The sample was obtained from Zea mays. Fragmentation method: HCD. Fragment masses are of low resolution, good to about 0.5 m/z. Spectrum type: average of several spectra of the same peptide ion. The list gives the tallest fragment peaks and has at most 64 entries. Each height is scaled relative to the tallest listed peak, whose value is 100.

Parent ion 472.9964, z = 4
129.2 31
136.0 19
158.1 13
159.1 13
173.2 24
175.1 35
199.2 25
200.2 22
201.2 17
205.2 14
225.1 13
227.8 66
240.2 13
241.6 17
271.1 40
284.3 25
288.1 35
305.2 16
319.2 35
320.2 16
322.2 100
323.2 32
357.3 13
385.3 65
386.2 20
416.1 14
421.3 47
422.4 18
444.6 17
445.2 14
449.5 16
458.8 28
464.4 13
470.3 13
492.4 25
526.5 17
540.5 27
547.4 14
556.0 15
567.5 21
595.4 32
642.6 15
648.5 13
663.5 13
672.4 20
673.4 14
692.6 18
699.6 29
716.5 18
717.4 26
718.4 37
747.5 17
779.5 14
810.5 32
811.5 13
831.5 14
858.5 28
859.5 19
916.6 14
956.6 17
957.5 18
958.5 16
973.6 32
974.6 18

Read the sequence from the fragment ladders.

The precursor is at m/z 472.9964, its charge is 4+, and its neutral mass is 1887.956 Da.

We read the y series from the C-terminus, starting from water plus a proton (19.018):
y1 175.1: +156.1 = R
y2 322.2: +147.1 = F
y3 421.3: +99.1 = V
y4 492.4: +71.1 = A
y6 663.5: +171.1 = a mass that would fit G + N
y7 810.5: +147.0 = F
y8 973.6: +163.1 = Y
Going from the last y ion to the whole peptide (MH+): 915.4 = a gap, not read here

The b series is read from the N-terminus and starts from a proton (1.007):
b2 288.1: +287.1 = a mass that would fit M + R, or T + W
b3 385.3: +97.2 = P
b5 595.4: +210.1 = a mass that would fit L/I + P
b6 692.6: +97.2 = P
b7 779.5: +86.9 = S
b8 916.6: +137.1 = H

Putting the steps together: (287.1 Da)P(210.1 Da)PSHYF(171.1 Da)AVFR. This is not a full sequence.

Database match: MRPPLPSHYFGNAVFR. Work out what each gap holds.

287.1 Da is MR, whose residues add up to 287.142.
210.1 Da is PL, whose residues add up to 210.137.
171.1 Da is GN, whose residues add up to 171.064.
Total: 1887.957 Da calculated, 1887.956 Da from the precursor.

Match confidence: confident
Fragment ions:
175.1	y1
322.2	y2
421.3	y3
492.4	y4
663.5	y6
810.5	y7
973.6	y8
556.0	y9 2+
288.1	b2
385.3	b3
595.4	b5
692.6	b6
779.5	b7
916.6	b8
458.8	b8 2+
540.5	b9 2+
642.6	b11 2+
699.6	b12 2+
158.1	y1-NH3
305.2	y2-NH3
271.1	b2-NH3
357.3	a3
386.2	b3 isotope
422.4	y3 isotope
811.5	y7 isotope
974.6	y8 isotope